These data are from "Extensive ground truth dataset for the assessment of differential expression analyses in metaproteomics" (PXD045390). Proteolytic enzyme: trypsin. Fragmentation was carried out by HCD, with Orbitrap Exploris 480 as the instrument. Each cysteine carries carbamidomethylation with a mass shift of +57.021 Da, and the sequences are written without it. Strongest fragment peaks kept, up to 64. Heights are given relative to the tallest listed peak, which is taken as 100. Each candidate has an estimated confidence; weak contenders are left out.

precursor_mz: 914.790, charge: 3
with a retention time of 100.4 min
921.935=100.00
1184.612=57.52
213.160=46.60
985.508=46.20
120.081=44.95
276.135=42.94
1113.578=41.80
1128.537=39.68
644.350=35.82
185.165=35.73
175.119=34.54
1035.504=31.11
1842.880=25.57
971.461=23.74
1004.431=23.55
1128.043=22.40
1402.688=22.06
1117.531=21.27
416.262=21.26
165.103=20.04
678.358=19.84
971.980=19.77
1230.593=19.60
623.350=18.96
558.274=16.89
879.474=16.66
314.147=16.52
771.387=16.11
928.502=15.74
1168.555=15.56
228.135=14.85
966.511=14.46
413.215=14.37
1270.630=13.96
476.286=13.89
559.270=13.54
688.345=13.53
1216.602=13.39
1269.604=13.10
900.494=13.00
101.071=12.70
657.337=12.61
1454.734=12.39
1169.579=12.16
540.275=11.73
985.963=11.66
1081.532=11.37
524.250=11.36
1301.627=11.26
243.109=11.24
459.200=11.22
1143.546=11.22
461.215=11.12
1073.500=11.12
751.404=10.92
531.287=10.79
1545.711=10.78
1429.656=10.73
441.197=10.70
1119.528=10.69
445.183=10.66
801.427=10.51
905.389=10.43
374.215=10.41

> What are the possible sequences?
1) LVFQGQGAVPDEVTASNDHVFDIQR 0.99

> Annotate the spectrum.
{"101.071": "imm(Q)", "120.081": "imm(F)", "175.119": "y1", "185.165": "a2", "213.160": "b2", "228.135": "int(GAV)", "243.109": "int(GQG)", "314.147": "int(QGQ)", "416.262": "y3", "441.197": "int(VPDE)", "461.215": "int(FQGQ)", "531.287": "y4", "678.358": "y5", "801.427": "b8", "900.494": "b9", "921.935": "y16^2+", "971.461": "y17^2+", "1035.504": "y19^2+", "1119.528": "y21-NH3^2+", "1128.043": "y21^2+", "1128.537": "y21^2+ 13C", "1143.546": "y9", "1230.593": "y10", "1301.627": "y11", "1402.688": "y12", "1842.880": "y16"}
Likely also present: VNCALVNPSQLNCTSDSGAQFTLSR/3 at m/z 913.77, with b4 445.183, y4 476.286, b5 558.274, y5 623.350, b6 657.337, b7 771.387, y8 879.474, y10 1081.532, y11 1168.555, y12 1269.604